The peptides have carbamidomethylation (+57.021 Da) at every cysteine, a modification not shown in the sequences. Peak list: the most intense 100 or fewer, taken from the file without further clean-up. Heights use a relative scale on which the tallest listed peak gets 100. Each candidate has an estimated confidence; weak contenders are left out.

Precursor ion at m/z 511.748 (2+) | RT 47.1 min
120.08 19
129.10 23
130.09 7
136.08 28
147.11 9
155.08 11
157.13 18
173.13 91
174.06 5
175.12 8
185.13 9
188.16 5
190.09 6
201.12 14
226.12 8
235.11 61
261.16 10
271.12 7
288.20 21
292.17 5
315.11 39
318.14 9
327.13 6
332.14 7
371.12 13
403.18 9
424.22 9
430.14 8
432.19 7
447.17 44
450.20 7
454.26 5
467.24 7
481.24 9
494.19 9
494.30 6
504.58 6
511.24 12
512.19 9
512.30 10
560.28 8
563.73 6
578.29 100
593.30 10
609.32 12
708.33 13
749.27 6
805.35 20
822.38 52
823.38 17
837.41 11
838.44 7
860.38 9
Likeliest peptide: SLNDW(+3.99)DLR (0.90)
Modifications: oxidation to kynurenine on W5
Formula: C43H67N13O16
Calculated mass: 1021.4829 Da
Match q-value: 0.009
Protein: DNA, SC005 (AO090005000254, Q2USX2)
Organism: Aspergillus oryzae
Order not fixed by the main ion series: S1-L2, W5-D6
Annotation: 173.13 a2 | 822.38 y6 | 288.20 y2 | 805.35 y6-17 | 823.38 y6 13C | 201.12 b2 | 708.33 y5 | 593.30 y4 | 403.18 y6-17^2+ | 175.12 y1

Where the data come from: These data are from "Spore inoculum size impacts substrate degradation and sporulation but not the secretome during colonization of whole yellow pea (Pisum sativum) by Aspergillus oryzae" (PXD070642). Species in the dataset: Lathyrus oleraceus and Aspergillus oryzae RIB40. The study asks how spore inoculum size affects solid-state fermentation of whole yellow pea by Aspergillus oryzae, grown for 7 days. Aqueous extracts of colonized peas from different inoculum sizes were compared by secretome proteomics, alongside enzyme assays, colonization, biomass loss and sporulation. Sample conditions: material: aqueous extract of colonized pea; time: 7 days; medium: whole yellow pea (solid-state fermentation). The peptides result from digestion with trypsin. Run on Orbitrap Exploris 480.